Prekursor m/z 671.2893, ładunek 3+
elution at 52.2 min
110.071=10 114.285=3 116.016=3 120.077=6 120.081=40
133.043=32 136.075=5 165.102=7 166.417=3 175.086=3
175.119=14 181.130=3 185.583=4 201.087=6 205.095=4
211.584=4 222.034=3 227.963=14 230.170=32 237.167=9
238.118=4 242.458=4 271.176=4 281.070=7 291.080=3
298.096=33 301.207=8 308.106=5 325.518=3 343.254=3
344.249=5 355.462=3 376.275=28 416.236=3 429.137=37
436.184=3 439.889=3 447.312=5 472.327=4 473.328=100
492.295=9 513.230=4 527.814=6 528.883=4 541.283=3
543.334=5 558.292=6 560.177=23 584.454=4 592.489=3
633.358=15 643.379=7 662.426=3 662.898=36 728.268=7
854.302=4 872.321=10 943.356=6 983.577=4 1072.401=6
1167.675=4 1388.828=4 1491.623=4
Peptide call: C[Carbamidomethyl]HMMPASGAEC[Carbamidomethyl]FC[Carbamidomethyl]PK[TMT6plex] [0.99]
Modifications: carbamidomethylation on C1, carbamidomethylation on C11, carbamidomethylation on C13 and a TMT 6/10/11-plex tag on K15; Elemental formula: C80[13C]4H131N22[15N]O24S5; Calculated monoisotopic mass: 2010.8445 Da; Matched intensity: 63%; Observed mass: 2010.846 Da; Stretches of unproven order: C1-H2, P5-A6, S7-G8, C11-F12
Assignments:
110.07  imm(H)
120.08  imm(F)
133.04  a1+
201.09  internal AE
230.17  whole tag
237.17  y2++
298.10  b2+
308.11  internal C[Carbamidomethyl]F
376.28  y1+
429.14  b3+
473.33  y2+
513.23  internal PASGAE
560.18  b4+
633.36  y3+
728.27  b6+
854.30  b8-H2O+
872.32  b8+
943.36  b9+
1072.40  b10+

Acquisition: The sample material stems from Drosophila melanogaster. Sample conditions: material: embryos; time: 18-24 h after egg laying; extract: anti-HA immunoprecipitation; mixed conditions: BRWD3-HA IP and Oregon-R control IP, 3 replicates each. The peptides come from proteins digested with trypsin. How were the spectra acquired? On Orbitrap Fusion, using HCD.